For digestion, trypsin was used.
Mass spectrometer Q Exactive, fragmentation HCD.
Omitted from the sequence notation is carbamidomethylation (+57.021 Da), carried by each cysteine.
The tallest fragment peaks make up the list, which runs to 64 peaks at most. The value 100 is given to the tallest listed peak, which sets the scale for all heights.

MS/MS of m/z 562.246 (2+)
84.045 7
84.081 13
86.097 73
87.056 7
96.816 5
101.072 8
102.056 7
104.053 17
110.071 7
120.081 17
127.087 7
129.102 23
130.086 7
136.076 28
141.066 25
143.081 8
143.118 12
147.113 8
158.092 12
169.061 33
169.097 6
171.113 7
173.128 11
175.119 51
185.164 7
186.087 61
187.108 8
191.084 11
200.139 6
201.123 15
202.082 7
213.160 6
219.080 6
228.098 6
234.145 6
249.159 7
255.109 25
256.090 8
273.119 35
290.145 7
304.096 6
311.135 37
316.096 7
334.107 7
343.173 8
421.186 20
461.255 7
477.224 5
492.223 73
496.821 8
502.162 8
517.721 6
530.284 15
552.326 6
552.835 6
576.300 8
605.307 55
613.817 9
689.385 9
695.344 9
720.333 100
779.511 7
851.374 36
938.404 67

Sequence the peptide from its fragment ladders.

The precursor is at m/z 562.246, its charge is 2+, and its neutral mass is 1122.477 Da.

y series, read from the C-terminus, starting from water plus a proton (19.018):
y1 175.119: +156.101 = R
y2 290.145: +115.026 = D
y3 421.186: +131.041 = M
y4 492.223: +71.037 = A
y5 605.307: +113.084 = L/I
y6 720.333: +115.026 = D
y7 851.374: +131.041 = M
y8 938.404: +87.030 = S
Between the last y ion and the whole peptide (MH+): 185.08 = a mass that would fit A + N, or G + Q

b series | from N-terminus | start H+ (1.007):
b2 186.087: +185.080 = a mass that would fit A + N, or G + Q
b3 273.119: +87.032 = S

Together the steps give [185.080 Da]SMDLAMDR, with each open stretch written as its mass. I and L are not distinguished.

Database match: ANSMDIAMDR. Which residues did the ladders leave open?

- AN: calculated 185.080, observed 185.080
Its calculated mass is 1122.480 Da, and the precursor gives 1122.477.

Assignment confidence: 99%
Peaks accounted for: 175.12 y1, 290.15 y2, 421.19 y3, 492.22 y4, 605.31 y5, 720.33 y6, 851.37 y7, 938.40 y8, 186.09 b2, 273.12 b3, 517.72 y9-H2O++, 169.06 b2-NH3, 255.11 b3-H2O, 256.09 b3-NH3, 502.16 b5-NH3, 158.09 a2, 191.08 internal-SM-CO, 202.08 internal-NS, 219.08 internal-SM, 316.10 internal-SMD-H2O, 334.11 internal-SMD, 86.10 imm(L/I), 87.06 imm(N), 104.05 imm(M)